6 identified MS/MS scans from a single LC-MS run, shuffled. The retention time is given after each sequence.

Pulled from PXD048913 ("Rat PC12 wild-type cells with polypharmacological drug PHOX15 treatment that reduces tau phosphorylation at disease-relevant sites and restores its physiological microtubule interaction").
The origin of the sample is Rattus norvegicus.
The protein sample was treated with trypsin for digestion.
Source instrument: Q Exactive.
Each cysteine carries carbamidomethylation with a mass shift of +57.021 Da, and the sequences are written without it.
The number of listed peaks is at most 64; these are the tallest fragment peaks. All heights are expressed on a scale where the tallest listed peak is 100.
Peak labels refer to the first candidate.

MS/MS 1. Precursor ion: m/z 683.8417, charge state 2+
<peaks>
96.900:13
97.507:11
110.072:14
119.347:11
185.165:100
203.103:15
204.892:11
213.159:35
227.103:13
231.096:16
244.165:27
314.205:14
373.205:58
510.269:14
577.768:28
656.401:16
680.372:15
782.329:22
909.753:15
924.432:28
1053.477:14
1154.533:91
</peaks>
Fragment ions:
- 185.165: a2
- 1154.533: y10
- 373.205: y3
- 213.159: b2
- 577.768: y10^2
- 924.432: y8
- 231.096: internal TE
- 680.372: y6
- 203.103: internal TE-CO
- 1053.477: y9
- 510.269: y4
- 110.072: immonium H
- 314.205: b3
- 227.103: internal PE
Peptide: VLTEDELGHPEK
Est. probability: 0.90
RT: 55.3 min

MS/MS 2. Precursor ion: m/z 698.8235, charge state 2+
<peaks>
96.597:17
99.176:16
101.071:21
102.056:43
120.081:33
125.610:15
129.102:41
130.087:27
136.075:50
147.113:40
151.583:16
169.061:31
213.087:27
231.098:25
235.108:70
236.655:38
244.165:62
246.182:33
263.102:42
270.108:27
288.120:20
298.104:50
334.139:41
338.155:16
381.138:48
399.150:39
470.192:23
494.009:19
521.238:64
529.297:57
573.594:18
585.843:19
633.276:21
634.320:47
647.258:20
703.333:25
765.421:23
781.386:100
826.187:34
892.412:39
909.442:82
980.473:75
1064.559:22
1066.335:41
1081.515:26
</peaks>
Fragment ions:
- 781.386: y6
- 909.442: y7
- 980.473: y8
- 521.238: y4
- 298.104: b3-H2O
- 634.320: y5
- 102.056: a1
- 129.102: y1-H2O
- 147.113: y1
- 399.150: b4-H2O
- 892.412: y7-NH3
- 246.182: y2
- 120.081: immonium F
- 169.061: b2-H2O
- 213.087: internal ET-H2O
- 130.087: y1-NH3
- 1081.515: y9
- 231.098: internal ET
- 470.192: b5-H2O
- 101.071: immonium Q
- 288.120: a3
Peptide: EGETAQFLCDVK
Est. probability: 0.99
RT: 89.5 min

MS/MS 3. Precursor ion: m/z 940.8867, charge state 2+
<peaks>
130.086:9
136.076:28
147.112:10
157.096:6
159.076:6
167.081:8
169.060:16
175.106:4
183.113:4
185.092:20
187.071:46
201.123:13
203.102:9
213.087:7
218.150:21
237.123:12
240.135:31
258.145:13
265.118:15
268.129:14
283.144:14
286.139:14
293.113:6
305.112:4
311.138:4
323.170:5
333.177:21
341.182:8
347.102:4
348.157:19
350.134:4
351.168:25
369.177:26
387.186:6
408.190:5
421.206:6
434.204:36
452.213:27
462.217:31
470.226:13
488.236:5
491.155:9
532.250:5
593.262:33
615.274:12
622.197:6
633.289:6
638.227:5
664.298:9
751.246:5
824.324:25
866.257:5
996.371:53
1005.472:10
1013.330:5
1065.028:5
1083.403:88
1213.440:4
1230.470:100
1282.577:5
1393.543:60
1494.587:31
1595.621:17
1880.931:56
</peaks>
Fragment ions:
- 1230.470: y11
- 1083.403: y10
- 1393.543: y12
- 996.371: y9
- 187.071: b2
- 593.262: y5
- 1494.587: y13
- 462.217: y4
- 136.076: immonium Y
- 369.177: b4-H2O
- 824.324: y7
- 218.150: y2
- 333.177: y3
- 185.092: internal TT-H2O
- 1595.621: y14
- 169.060: b2-H2O
- 265.118: internal TY
- 286.139: b3
- 283.144: internal YF-CO
- 268.129: b3-H2O
- 470.226: b5-H2O
- 201.123: y2-NH3
- 258.145: a3
- 237.123: internal TY-CO
- 147.112: y1
- 203.102: internal TT
- 130.086: y1-NH3
- 664.298: y6
- 159.076: a2
- 157.096: internal GV
- 387.186: b4
- 633.289: b6-H2O
- 488.236: b5
- 347.102: internal DCA
- 1213.440: y11-NH3
- 311.138: internal YF
- 175.106: internal TT-CO
Peptide: EGVTTYFSGDCAMEDAK
Est. probability: 0.99
RT: 94.7 min

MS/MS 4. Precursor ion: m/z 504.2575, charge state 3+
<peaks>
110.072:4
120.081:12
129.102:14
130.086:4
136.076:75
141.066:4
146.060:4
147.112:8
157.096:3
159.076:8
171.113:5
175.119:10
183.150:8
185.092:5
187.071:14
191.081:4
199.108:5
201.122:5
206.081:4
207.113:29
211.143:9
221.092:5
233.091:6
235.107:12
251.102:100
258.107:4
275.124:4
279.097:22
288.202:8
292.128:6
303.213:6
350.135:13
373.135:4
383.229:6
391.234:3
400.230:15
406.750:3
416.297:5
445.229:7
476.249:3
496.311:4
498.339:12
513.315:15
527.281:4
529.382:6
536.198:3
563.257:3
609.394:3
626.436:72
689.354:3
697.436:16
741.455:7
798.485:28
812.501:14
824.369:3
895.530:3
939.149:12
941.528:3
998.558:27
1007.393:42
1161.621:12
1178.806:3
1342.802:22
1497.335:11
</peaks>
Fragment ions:
- 251.102: a2
- 136.076: immonium Y
- 626.436: y5
- 207.113: internal YA-CO
- 998.558: y9
- 279.097: b2
- 187.071: internal GE
- 129.102: y1-H2O
- 812.501: y7
- 350.135: b3
- 235.107: internal YA
- 1161.621: y10
- 147.112: y1
- 159.076: internal GE-CO
- 741.455: y6
- 529.382: y4
- 292.128: internal AYG
- 303.213: y2
- 416.297: y3
- 221.092: internal YG
- 258.107: internal GEA
- 373.135: internal GEAD
- 130.086: y1-NH3
- 406.750: y7^2
- 689.354: y12-H2O^2
- 941.528: y8
Peptide: DYAYGEADPLIRK
Est. probability: 0.99
Apparently also in the isolation window: LPTAIIPQR, charge 2, m/z 504.81; its peaks: y1 175.119, b2 211.143, b4 383.229, y3 400.230, b5 496.311, y4 513.315, b6 609.394, y6 697.436, y7 798.485, y8 895.530
RT: 84.4 min

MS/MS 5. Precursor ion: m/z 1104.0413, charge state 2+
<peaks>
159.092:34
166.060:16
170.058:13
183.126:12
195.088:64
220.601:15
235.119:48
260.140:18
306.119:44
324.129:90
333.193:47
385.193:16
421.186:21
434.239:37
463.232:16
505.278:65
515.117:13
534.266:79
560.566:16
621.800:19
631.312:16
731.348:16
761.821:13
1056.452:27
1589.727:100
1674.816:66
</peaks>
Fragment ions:
- 1589.727: b14
- 324.129: b3
- 534.266: b5
- 505.278: y4
- 195.088: b2
- 235.119: internal PH
- 333.193: y2
- 306.119: b3-H2O
- 434.239: y3
- 159.092: immonium W
- 421.186: b4
- 621.800: b11-H2O^2
- 463.232: internal PHVE
- 631.312: b6
Peptide: HGEPIPHVEYTAEEIATWK
Est. probability: 0.99
RT: 94.0 min

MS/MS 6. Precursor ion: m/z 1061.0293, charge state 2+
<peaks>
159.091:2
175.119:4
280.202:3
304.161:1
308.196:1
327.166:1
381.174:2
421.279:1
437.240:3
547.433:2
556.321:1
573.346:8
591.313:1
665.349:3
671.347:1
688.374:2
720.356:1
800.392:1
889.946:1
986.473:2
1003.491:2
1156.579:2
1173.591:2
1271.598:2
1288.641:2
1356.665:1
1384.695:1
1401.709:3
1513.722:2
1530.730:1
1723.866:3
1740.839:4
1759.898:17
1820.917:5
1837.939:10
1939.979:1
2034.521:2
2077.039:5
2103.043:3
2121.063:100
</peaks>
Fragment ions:
- 2121.063: precursor
- 1837.939: y15
- 573.346: y4
- 1820.917: y15-NH3
- 175.119: y1
- 437.240: internal PPIE
- 1401.709: y11
- 665.349: internal PPIELD
- 1723.866: y14-NH3
- 1513.722: y12-NH3
- 986.473: y7-NH3
- 1173.591: y9
- 688.374: y5
- 381.174: b4
- 1003.491: y7
- 1288.641: y10
- 1271.598: y10-NH3
- 1156.579: y9-NH3
- 159.091: immonium W
- 1384.695: y11-NH3
- 308.196: internal PPI
- 556.321: y4-NH3
- 720.356: b7
- 591.313: b6
- 671.347: y5-NH3
- 800.392: y6-NH3
- 304.161: y2
Peptide: (-17.03)-QATPPIELDAVWEDIRER
Est. probability: 0.99
RT: 129.2 min